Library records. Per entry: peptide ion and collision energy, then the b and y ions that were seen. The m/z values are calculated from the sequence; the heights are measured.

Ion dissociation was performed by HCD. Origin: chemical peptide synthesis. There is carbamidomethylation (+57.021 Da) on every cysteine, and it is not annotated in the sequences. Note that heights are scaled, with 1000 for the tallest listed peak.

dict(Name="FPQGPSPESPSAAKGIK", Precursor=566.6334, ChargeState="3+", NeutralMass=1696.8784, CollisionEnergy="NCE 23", mzs=[147.113, 245.128, 294.197, 317.218, 337.713, 373.187, 386.240, 429.756, 445.313, 516.350, 527.261, 542.803, 586.320, 587.388, 614.293, 634.846, 663.357, 674.420, 711.346, 719.852, 727.386, 771.472, 775.912, 776.394, 840.389, 858.504, 927.421, 987.547, 1084.600, 1111.505, 1253.580], intensities=[60, 96, 16, 30, 12, 96, 1000, 575, 26, 76, 11, 266, 30, 75, 247, 180, 485, 178, 11, 36, 387, 497, 90, 128, 408, 158, 315, 28, 16, 11, 19], ion=["y1", "b2", "y6^2", "y3", "y7^2", "b3", "y8^2", "y9^2", "y4", "y5", "b5", "y11^2", "y12^2", "y6", "b6", "y13^2", "y14^2", "y7", "b7", "b15^2", "y15^2", "y8", "y16^2", "b16^2", "b8", "y9", "b9", "y10", "y11", "b11", "b13"])

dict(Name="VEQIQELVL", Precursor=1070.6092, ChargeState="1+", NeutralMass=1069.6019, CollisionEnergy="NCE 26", mzs=[229.118, 231.170, 357.177, 470.261, 473.297, 598.320, 601.356, 714.440, 727.362, 840.446, 842.498, 939.515], intensities=[33, 12, 467, 490, 9, 236, 103, 14, 739, 1000, 15, 512], ion=["b2", "y2", "b3", "b4", "y4", "b5", "y5", "y6", "b6", "b7", "y7", "b8"])

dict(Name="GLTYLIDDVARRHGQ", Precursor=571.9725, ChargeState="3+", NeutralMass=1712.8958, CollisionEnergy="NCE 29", mzs=[147.076, 171.113, 204.098, 272.160, 341.157, 412.236, 435.224, 469.749, 497.258, 527.263, 548.308, 583.805, 640.347, 721.879, 772.402], intensities=[23, 182, 2, 130, 15, 124, 17, 129, 5, 134, 14, 577, 1000, 664, 827], ion=["y1", "b2", "y2", "b3", "y3", "y7^2", "b4", "y8^2", "y4", "y9^2", "b5", "y10^2", "y11^2", "y12^2", "y13^2"])